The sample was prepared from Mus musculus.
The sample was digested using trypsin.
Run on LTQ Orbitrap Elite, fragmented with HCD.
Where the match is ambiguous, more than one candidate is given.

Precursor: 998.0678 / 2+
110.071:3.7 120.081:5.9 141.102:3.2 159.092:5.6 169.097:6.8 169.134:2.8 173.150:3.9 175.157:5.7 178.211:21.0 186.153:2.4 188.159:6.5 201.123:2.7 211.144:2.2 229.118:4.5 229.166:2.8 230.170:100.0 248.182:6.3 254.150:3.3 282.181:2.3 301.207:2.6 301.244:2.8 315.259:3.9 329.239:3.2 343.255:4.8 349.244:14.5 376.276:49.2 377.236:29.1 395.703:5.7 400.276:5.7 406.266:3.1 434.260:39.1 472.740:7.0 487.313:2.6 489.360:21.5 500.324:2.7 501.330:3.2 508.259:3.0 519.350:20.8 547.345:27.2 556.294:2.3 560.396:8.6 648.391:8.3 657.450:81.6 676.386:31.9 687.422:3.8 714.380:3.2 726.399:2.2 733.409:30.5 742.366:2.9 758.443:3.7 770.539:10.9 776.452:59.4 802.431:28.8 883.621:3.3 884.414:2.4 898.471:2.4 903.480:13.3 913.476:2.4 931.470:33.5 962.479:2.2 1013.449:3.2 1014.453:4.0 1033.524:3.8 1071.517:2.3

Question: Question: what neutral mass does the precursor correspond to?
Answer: By the relation M = (m/z − 1.00728) × 2, M is 1994.121 Da.

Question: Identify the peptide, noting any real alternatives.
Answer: (tmt)-FGLEGC(triox)EVLIPALK(tmt)
Conf.: probable, 90%
Lower-ranked matches: none

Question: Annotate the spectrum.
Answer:
mz,ion
230.170,intact tag
657.450,y4
376.276,y1
434.260,b2
676.386,b4
733.409,b5
377.236,b1
547.345,b3
489.360,y2
519.350,a3
349.244,a1
770.539,y5
560.396,y3
648.391,a4
169.097,internal PA
120.081,imm. F
229.118,internal EV
1014.453,b7 iso1
883.621,y6
1013.449,b7
141.102,internal PA-CO
406.266,a2
201.123,internal EV-CO
884.414,b6
282.181,internal IPA
211.144,internal IP

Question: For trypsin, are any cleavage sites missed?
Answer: No, none.

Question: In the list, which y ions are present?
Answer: y1, y2, y3, y4, y5 and y6.

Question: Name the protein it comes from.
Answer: 2-oxoglutarate dehydrogenase complex component E1 (Ogdh, Q60597), residues 278 to 291.

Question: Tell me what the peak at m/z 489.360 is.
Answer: Peak at m/z 489.360, assigned y2: the last 2 residues (LK), charge 1+.